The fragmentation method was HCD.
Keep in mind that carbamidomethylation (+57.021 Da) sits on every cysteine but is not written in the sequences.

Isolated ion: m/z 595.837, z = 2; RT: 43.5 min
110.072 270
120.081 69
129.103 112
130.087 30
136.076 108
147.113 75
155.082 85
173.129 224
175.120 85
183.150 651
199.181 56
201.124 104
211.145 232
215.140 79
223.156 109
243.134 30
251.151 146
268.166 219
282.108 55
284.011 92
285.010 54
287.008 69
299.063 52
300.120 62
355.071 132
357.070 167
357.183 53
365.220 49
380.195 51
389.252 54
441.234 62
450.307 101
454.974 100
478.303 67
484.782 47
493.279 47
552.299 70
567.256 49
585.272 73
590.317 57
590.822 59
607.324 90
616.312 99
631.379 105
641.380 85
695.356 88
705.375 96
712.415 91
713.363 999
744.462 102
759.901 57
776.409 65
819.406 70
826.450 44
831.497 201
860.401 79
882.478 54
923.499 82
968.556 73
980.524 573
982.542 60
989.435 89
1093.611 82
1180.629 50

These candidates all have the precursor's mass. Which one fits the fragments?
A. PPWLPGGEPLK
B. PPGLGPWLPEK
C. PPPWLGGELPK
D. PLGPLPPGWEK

The answer is D, PLGPLPPGWEK. The counts of b and y ions that match are 3 for A, 5 for B, 3 for C and 12 for D.

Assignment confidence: 99%
Peaks accounted for:
m/z 129.103: y1-H2O
m/z 130.087: y1-NH3
m/z 147.113: y1
m/z 155.082: internal GP
m/z 183.150: a2
m/z 211.145: b2
m/z 268.166: b3
m/z 357.183: y6²⁺
m/z 365.220: b4
m/z 450.307: a5
m/z 478.303: b5
m/z 567.256: internal PPGWE
m/z 616.312: y5
m/z 695.356: y6-H2O
m/z 713.363: y6
m/z 826.450: y7
m/z 923.499: y8
m/z 980.524: y9
m/z 1093.611: y10